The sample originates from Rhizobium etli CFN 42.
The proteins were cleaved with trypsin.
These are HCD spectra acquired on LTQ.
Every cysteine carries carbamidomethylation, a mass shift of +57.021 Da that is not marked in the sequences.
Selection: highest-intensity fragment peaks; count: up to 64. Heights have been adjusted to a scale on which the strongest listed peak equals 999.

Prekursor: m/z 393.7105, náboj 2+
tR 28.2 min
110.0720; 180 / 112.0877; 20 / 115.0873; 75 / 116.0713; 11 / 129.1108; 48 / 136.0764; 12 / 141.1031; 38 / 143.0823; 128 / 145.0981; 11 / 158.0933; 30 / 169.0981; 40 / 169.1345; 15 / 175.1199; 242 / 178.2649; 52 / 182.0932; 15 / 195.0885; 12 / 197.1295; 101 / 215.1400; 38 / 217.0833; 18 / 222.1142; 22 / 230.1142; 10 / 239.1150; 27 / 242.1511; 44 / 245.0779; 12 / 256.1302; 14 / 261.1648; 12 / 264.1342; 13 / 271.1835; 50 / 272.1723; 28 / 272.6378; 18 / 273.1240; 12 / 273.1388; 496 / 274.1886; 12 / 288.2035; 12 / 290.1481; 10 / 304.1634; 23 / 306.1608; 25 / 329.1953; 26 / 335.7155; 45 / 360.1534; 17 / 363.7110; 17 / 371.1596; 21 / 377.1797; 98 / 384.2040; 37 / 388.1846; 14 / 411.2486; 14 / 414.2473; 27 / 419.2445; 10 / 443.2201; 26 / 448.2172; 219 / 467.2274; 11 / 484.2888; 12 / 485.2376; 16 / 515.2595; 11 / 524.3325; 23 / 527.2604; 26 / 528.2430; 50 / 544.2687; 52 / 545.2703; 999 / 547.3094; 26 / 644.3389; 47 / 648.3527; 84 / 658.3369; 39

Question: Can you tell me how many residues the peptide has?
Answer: It has 8 residues.

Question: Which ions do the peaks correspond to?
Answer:
112.0877,imm R-NH3
115.0873,a2
141.1031,internal PA-CO
143.0823,b2
158.0933,y1-NH3
169.0981,internal PA
169.1345,internal VP-CO
175.1199,y1
197.1295,internal VP
242.1511,b3
256.1302,internal PAS
264.1342,y5-H2O++
273.1240,y2-NH3
273.1388,y5++
290.1481,y2
360.1534,y3-NH3
371.1596,internal PASD
377.1797,y3
448.2172,y4
527.2604,y5-H2O
528.2430,y5-NH3
545.2703,y5
644.3389,y6

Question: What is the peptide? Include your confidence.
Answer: AAVPASDR (prob. 99%)